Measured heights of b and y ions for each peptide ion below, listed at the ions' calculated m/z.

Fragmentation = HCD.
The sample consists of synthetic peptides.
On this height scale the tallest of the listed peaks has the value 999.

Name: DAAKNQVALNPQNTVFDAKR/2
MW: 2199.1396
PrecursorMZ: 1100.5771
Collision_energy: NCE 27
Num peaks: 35
175.1190 200 y1
187.0713 30 b2
258.1085 30 b3
303.2139 50 y2
374.2510 350 y3
386.2034 60 b4
489.2780 70 y4
500.2463 140 b5
628.3049 160 b6
636.3464 130 y5
727.3734 270 b7
735.4148 50 y6
798.4105 140 b8
836.4625 70 y7
850.9576 10 y15²⁺
907.9790 120 y16²⁺
911.4945 240 b9
950.5054 80 y8
972.0265 190 y17²⁺
1007.5450 130 y18²⁺
1025.5375 330 b10
1043.0636 340 y19²⁺
1078.5640 70 y9
1175.6167 999 y10
1250.6488 30 b12
1289.6597 480 y11
1364.6917 20 b13
1402.7438 200 y12
1473.7809 380 y13
1564.8077 20 b15
1572.8492 110 y14
1700.9078 50 y15
1711.8762 10 b16
1814.9508 70 y16
1826.9032 40 b17

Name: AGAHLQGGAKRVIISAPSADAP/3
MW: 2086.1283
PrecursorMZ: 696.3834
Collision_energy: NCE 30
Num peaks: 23
116.0706 999 y1
187.1077 210 y2
302.1347 20 y3
337.1619 100 b4
450.2459 120 b5
460.2038 10 y5
557.2566 20 y6
573.8282 20 b12²⁺
578.3045 100 b6
630.3702 50 b13²⁺
635.3260 20 b7
686.9122 160 b14²⁺
730.4282 110 b15²⁺
763.3846 20 b9
765.9468 749 b16²⁺
814.4732 40 b17²⁺
857.9892 150 b18²⁺
893.5078 130 b19²⁺
951.0212 859 b20²⁺
986.5398 719 b21²⁺
1372.8171 30 b14
1395.7954 30 y14
1530.8864 20 b16

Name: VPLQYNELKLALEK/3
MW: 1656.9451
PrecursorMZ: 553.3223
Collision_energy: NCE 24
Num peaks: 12
147.1128 87 y1
197.1284 174 b2
407.7735 217 y7²⁺
573.3607 130 y5
610.8479 217 y10²⁺
674.8772 434 y11²⁺
701.4556 87 y6
731.4192 956 y12²⁺
756.4271 43 b13²⁺
779.9456 999 y13²⁺
844.4199 130 b7
957.5040 43 b8

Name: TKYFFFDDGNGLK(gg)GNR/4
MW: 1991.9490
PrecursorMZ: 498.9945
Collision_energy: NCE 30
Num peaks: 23
175.1190 190 y1
230.1499 170 b2
289.1619 80 y2
294.6642 170 y4²⁺
346.1833 999 y3
351.2063 60 y5²⁺
379.7170 130 y6²⁺
393.2133 90 b3
436.7385 100 y7²⁺
465.2492 200 y8²⁺
522.7627 260 y9²⁺
540.2817 490 b4
580.2762 509 y10²⁺
588.3212 679 y4
653.8104 300 y11²⁺
687.3501 679 b5
701.4053 170 y5
758.4268 529 y6
834.4185 30 b6
872.4697 70 y7
929.4911 140 y8
1044.5181 50 y9
1159.5450 60 y10

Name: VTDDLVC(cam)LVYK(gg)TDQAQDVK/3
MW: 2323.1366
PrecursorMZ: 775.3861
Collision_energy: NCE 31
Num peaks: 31
147.1128 290 y1
201.1234 809 b2
246.1812 410 y2
316.1503 140 b3
361.2082 220 y3
431.1772 330 b4
489.2667 240 y4
544.2613 440 b5
560.3038 280 y5
573.7911 170 y9²⁺
643.3297 100 b6
655.3228 410 y10²⁺
688.3624 360 y6
704.8570 140 y11²⁺
761.3845 80 b12²⁺
803.3893 490 y7
841.4143 340 y13²⁺
890.9485 220 y14²⁺
904.4371 999 y8
916.4445 170 b8
918.4459 60 b15²⁺
947.4906 50 y15²⁺
1005.0040 60 y16²⁺
1015.5129 40 b9
1062.5176 190 y17²⁺
1113.0414 90 y18²⁺
1146.5750 529 y9
1309.6383 819 y10
1408.7067 270 y11
1521.7908 130 y12
1681.8214 110 y13